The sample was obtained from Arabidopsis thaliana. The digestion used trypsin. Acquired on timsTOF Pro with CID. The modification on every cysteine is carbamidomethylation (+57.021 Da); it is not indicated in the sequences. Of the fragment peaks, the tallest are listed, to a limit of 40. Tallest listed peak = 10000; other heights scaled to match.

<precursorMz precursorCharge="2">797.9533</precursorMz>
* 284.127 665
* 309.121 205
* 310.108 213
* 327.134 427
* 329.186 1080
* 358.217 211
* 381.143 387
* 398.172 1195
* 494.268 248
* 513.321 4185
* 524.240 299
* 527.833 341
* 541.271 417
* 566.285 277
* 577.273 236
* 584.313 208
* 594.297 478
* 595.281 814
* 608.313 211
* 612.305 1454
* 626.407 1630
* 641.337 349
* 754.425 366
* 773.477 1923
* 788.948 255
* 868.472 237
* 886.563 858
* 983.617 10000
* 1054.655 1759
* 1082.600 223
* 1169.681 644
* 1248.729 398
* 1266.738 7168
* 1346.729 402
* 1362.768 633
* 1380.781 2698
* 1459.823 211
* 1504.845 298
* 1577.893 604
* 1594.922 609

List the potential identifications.
- TLNPDAPLFIPAAVR - 99%

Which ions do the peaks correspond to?
284.127	internal PDA
327.134	internal NPD
329.186	b3
358.217	internal PLF
398.172	internal NPDA
494.268	internal PDAPL
513.321	y5
524.240	b5-NH3
527.833	y10++
541.271	b5
584.313	a6
594.297	b6-H2O
595.281	b6-NH3
612.305	b6
626.407	y6
641.337	internal PDAPLF
773.477	y7
886.563	y8
983.617	y9
1054.655	y10
1082.600	b10
1169.681	y11
1248.729	y12-H2O
1266.738	y12
1362.768	y13-H2O
1380.781	y13
1594.922	prec

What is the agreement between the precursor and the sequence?
Calculation gives m/z 797.9512, hence an error of +2.6 ppm.

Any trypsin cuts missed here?
Zero missed sites.